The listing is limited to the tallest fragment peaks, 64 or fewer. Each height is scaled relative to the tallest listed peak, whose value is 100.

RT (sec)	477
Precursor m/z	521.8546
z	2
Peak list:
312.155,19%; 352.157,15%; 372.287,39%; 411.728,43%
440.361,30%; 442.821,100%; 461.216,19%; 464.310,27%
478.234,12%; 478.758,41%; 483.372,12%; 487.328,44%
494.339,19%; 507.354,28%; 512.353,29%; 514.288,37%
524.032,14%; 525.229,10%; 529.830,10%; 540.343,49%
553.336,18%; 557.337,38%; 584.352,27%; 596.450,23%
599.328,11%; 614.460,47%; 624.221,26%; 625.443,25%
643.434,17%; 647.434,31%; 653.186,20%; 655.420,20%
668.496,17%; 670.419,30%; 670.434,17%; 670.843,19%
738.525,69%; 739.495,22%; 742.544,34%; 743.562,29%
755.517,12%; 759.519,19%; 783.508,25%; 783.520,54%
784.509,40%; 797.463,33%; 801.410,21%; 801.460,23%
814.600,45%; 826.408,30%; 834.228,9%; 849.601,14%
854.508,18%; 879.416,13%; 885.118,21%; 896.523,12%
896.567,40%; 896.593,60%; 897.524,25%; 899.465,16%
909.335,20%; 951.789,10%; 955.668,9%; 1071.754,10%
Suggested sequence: SAAAKKILIK (almost certain, 99%)
PTMs: none
Precursor error: +3.5 ppm
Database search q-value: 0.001
Organism: Mus musculus
Neutral mass: 1041.695 Da
Identified fragments: 442.821 is y8^2+, 557.337 is b6, 614.460 is y5, 670.419 is b7, 742.544 is y6, 755.517 is a8, 783.508 is b8, 896.593 is b9, 955.668 is y9

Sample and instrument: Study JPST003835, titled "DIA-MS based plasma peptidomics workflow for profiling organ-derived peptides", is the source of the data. Sample from Mus musculus. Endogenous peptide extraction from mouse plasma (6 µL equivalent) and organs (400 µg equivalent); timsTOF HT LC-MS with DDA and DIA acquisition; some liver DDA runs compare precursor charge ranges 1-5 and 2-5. The sample: material: liver; extract: endogenous peptide extract. Undigested sample; no protease applied. Instrument used: timsTOF HT.